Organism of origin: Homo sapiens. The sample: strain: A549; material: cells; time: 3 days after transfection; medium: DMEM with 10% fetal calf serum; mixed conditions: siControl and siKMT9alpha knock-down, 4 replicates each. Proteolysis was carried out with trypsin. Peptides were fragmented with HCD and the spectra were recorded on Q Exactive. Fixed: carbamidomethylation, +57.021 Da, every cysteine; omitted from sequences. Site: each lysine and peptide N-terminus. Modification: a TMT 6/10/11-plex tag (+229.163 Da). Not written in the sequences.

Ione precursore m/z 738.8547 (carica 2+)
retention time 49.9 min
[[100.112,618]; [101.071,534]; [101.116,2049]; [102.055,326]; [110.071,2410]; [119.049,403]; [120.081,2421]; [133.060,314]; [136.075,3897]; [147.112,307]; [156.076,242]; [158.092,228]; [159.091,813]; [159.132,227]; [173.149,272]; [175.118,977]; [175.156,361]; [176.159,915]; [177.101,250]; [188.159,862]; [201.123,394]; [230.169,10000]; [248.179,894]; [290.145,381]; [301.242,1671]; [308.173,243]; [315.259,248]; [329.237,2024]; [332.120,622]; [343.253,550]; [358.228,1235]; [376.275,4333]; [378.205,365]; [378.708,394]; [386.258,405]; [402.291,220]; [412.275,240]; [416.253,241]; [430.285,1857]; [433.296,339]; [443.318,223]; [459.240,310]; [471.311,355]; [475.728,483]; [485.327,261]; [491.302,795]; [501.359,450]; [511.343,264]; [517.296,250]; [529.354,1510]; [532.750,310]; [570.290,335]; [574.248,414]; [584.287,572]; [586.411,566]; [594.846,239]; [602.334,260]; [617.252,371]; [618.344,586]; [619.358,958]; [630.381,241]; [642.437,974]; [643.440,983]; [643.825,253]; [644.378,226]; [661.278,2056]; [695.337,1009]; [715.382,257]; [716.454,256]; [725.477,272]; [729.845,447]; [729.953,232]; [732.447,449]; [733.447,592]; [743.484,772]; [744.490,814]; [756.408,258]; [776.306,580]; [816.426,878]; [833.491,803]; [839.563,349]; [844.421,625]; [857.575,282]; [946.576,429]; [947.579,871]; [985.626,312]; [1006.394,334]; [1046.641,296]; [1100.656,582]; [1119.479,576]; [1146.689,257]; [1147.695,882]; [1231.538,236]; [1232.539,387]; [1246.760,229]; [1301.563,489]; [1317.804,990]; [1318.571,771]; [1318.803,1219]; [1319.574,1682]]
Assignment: unknown